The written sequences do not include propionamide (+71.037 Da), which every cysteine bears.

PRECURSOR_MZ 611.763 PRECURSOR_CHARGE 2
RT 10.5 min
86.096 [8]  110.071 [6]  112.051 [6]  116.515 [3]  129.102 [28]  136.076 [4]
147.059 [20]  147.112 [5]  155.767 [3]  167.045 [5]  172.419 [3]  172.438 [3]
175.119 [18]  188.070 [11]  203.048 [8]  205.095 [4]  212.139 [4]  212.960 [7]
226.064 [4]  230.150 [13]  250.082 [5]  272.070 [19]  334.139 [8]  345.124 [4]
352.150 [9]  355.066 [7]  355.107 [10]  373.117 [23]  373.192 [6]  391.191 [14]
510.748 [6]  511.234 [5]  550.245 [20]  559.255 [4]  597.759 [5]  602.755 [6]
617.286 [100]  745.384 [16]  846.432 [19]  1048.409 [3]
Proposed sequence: (+27.99)-CCTKPESER, probable
Mods: formylation on the N-terminus
Theoretical neutral mass: 1221.5118 Da
From protein: Albumin (ALB, P02769)
Protein positions: 460-468
Species: Bos taurus
Observed mass: 1221.511 Da
Annotated peaks: 175.119 -> y1+, 203.048 -> b1+, 212.139 -> int(TK-H2O), 230.150 -> int(TK), 352.150 -> b5++, 373.192 -> y6++, 391.191 -> y3+, 510.748 -> y8++, 602.755 -> prec-H2O++, 617.286 -> y5+, 745.384 -> y6+, 846.432 -> y7+, 1048.409 -> b8+

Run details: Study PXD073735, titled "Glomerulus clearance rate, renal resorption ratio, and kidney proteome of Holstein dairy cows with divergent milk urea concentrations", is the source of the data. Species: Bos taurus. Experimental condition: strain: German Holstein; material: kidney cortex and medulla; medium: total mixed ration, 15% crude protein. The digest was prepared with trypsin. Spectrometer: Q Exactive HF.